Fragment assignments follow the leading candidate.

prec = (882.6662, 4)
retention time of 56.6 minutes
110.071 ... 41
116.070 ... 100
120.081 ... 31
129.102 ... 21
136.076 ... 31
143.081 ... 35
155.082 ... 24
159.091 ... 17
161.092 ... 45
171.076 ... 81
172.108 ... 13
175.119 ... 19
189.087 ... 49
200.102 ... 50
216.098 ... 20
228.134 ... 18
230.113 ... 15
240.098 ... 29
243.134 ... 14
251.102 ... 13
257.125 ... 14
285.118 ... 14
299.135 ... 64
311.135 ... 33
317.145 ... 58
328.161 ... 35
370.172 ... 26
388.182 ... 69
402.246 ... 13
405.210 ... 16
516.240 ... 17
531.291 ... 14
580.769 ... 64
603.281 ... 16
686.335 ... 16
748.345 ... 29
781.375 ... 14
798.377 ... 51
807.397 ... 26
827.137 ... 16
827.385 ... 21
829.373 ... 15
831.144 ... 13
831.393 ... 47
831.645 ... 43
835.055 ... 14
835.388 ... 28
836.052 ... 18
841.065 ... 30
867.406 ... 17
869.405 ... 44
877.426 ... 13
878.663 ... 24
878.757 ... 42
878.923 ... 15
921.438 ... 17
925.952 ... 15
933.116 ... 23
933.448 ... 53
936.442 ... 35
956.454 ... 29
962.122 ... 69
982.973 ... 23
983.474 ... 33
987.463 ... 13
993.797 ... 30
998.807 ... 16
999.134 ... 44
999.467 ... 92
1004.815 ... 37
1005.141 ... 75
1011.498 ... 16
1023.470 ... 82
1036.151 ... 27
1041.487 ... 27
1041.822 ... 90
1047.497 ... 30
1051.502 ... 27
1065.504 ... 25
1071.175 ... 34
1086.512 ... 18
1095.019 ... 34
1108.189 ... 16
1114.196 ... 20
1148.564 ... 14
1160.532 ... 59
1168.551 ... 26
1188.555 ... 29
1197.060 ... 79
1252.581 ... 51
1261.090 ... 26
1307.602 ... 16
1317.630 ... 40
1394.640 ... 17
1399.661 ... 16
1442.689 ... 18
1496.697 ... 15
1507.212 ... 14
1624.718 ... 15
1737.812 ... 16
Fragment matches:
* 175.12 = y1 +R
* 402.25 = y3 +IN
* 531.29 = y4 +E
* 807.40 = y6 +FE
* 936.44 = y7 +E
* 1023.47 = y8 +S
* 1160.53 = y9 +H
* 580.77 = y9 2+
* 1307.60 = y10 +F
* 1394.64 = y11 +S
* 748.35 = y12 2+ +T
* 1624.72 = y13 +E
* 1737.81 = y14 +L
* 869.41 = y14 2+
* 925.95 = y15 2+ +I
* 982.97 = y16 2+ +N
* 1051.50 = y17 2+ +H
* 1095.02 = y18 2+ +S
* 1168.55 = y19 2+ +F
* 1197.06 = y20 2+ +G
* 798.38 = y20 3+
* 1261.09 = y21 2+ +Q
* 841.07 = y21 3+
* 1317.63 = y22 2+ +L
* 878.76 = y22 3+
* 933.12 = y23 3+ +Y
* 1442.69 = y24 2+ +S
* 962.12 = y24 3+
* 1004.82 = y25 3+ +Q
* 1047.50 = y26 3+ +Q
* 1071.18 = y27 3+ +A
* 189.09 = b2 +ST
* 317.15 = b3 +Q
* 388.18 = b4 +A
* 516.24 = b5 +Q
* 1086.51 = y18-NH3 2+
* 1188.56 = y20-NH3 2+
* 1252.58 = y21-NH3 2+
* 171.08 = b2-H2O
* 299.14 = b3-H2O
* 370.17 = b4-H2O
* 161.09 = a2
* 172.11 = int(QA-CO)
* 200.10 = int(QA)
* 216.10 = int(QS)
* 228.13 = int(NI)
* 230.11 = int(TQ)
* 243.13 = int(LE)
* 251.10 = int(SY)
* 257.13 = int(QQ)
* 328.16 = int(QAQ)
* 405.21 = int(YLQ)
* 110.07 = immonium H
* 120.08 = immonium F
* 136.08 = immonium Y
* 933.45 = y23 3+ M+1
* 983.47 = y16 2+ M+1
* 1005.14 = y25 3+ M+1
Top candidate: STQAQQSYLQGFSHNILETSFHSEFEEINR, confident
Modified residues: none | Elemental formula: C154H227N43O53 | Calculated monoisotopic mass: 3526.6389 Da | Error: -0.9 ppm | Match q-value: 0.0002 | Residues the ladder does not order: S1-T2, F25-E26, I28-N29

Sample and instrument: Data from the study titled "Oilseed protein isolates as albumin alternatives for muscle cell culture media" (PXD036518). The study tests bulk oilseed protein isolates from rapeseed, cottonseed and soybean as cheap replacements for recombinant albumin in serum-free media for bovine muscle stem cells. The isolates were characterized by shotgun proteomics to relate their protein composition to their function in culture. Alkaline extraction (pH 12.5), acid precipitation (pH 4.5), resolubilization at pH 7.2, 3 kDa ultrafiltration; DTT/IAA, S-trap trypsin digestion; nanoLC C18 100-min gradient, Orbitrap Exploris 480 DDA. Experimental condition: organism: Glycine max; material: soybean protein isolate; extract: alkaline extraction, acid precipitation, soluble at pH 7.2, ultrafiltration 3 kDa. Digest: trypsin. Fragmentation by HCD; spectra measured on Orbitrap Exploris 480.